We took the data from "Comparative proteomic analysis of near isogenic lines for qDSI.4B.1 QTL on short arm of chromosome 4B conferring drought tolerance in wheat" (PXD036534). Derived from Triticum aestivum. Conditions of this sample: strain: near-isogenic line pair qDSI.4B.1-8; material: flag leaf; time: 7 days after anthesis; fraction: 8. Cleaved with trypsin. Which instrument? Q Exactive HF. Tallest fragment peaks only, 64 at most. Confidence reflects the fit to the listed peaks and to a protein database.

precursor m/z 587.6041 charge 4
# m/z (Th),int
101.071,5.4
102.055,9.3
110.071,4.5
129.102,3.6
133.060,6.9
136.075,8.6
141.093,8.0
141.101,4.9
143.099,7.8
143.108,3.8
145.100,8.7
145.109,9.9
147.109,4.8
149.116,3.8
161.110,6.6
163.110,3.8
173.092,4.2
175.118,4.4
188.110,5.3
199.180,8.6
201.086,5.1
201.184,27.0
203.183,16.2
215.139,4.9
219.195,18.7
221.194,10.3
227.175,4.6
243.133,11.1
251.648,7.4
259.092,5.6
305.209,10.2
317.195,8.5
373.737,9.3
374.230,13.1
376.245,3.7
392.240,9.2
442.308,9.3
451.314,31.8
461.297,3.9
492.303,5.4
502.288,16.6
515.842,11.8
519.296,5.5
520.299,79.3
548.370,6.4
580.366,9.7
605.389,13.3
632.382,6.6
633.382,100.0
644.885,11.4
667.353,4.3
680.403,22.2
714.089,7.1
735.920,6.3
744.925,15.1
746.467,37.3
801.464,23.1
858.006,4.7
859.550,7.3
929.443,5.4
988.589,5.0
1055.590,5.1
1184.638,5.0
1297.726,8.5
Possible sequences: {"(itraq8)-SQIILEAEEFK(itraq8)K(itraq8)": 0.99}
Molecular formula: C86[13C]21H179N24[15N]3O30; Monoisotopic mass: 2346.3927 Da; Error: -2.3 ppm; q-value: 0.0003; Neutral mass: 2346.387 Da; Residues the ladder does not order: none
Matched peaks: Q immonium 101.071; E immonium 102.055; internal EA-CO 173.092; internal II-CO 199.180; internal EA 201.086; internal LE-CO 215.139; internal II 227.175; internal LE 243.133; internal EE 259.092; whole tag 305.209; b1 392.240; y2^2+ 442.308; y1 451.314; a2 492.303; b2-H2O 502.288; y3^2+ 515.842; b2 520.299; y4^2+ 580.366; a3 605.389; b3 633.382; y5^2+ 644.885; y6^2+ 680.403; y7-H2O^2+ 735.920; y7^2+ 744.925; b4 746.467; y8^2+ 801.464; y9^2+ 858.006; b5 859.550; b6 988.589